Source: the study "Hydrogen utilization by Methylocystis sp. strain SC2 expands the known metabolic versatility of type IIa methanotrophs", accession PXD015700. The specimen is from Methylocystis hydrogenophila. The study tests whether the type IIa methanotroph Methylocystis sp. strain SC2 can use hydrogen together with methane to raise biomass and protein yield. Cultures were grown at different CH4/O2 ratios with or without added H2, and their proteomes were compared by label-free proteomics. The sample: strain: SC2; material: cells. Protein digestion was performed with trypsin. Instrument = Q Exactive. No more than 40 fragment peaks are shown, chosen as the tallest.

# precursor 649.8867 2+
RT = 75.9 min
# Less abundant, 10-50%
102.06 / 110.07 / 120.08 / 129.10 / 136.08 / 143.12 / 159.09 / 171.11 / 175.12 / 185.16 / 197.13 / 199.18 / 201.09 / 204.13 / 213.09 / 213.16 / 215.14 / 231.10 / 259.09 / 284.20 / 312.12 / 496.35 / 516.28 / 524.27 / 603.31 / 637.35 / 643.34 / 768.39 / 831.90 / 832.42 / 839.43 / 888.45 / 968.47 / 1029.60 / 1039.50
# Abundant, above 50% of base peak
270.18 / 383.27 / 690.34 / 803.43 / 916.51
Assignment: GIVLILSSPSGAGK
Estimated confidence: near certain, 99%
Alternatives: none in contention
Calculated monoisotopic mass: 1297.7606 Da
Cleavages seen: 8 of 13
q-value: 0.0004
Protein: Guanylate kinase (gmk, A0ABX6EJW6)
Measured neutral mass: 1297.759 Da
Ion assignments:
y2	204.13
y6	516.28
y7	603.31
y8	690.34
y9	803.43
y10	916.51
y11	1029.60
b2	171.11
b3	270.18
b4	383.27
b5	496.35
y1-H2O	129.10
a2	143.12
int(IV-CO)	185.16
int(IV)	213.16
Likely co-fragmented peptide: EEAEAMIMFAR [z=2] - y1 175.12, b2 259.09, y4 524.27, y5 637.35, y6 768.39, y7 839.43, y8 968.47, y9 1039.50